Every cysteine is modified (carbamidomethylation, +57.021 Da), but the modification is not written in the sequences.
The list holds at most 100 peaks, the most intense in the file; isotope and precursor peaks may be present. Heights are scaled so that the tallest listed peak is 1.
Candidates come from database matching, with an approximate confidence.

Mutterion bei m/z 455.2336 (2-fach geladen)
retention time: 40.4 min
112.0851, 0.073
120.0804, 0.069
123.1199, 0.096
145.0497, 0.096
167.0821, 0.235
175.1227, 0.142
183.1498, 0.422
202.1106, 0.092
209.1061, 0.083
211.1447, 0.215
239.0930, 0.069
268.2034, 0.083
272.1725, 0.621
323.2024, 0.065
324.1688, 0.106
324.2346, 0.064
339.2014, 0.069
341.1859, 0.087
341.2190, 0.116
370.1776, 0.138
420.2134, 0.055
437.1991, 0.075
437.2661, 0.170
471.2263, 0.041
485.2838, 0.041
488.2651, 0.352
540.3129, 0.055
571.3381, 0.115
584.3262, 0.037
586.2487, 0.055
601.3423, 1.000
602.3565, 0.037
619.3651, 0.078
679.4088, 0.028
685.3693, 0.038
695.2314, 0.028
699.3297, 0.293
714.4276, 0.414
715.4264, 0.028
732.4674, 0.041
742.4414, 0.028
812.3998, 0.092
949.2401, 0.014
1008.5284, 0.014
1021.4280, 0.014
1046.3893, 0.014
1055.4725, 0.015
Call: PILFS[Phospho]PR
Certainty: 0.50
Close rivals: PLLFS[Phospho]PR (0.50)
Assigned peaks (best match):
- y1, 175.1227
- y2, 272.1725
- y4, 586.2487
- y5, 699.3297
- y6, 812.3998
- b2, 211.1447
- b3, 324.2346
- y4-H3PO4, 488.2651
- y5-H3PO4, 601.3423
- y6-H3PO4, 714.4276
- b5-H3PO4, 540.3129
- a2, 183.1498
- immonium F, 120.0804
- y6-H3PO4 M+1, 715.4264

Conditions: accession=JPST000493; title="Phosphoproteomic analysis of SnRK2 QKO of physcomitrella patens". The study looks for phosphoproteins that act downstream of SnRK2 protein kinases in abscisic acid (ABA) signalling in the moss Physcomitrella patens. Phosphoproteomes of a SnRK2 quadruple knockout mutant were measured by label-free LC-MS/MS, presumably alongside wild type. The sample: organism: Physcomitrella patens. The protein sample was treated with trypsin for digestion. Instrument for these spectra: TripleTOF 5600.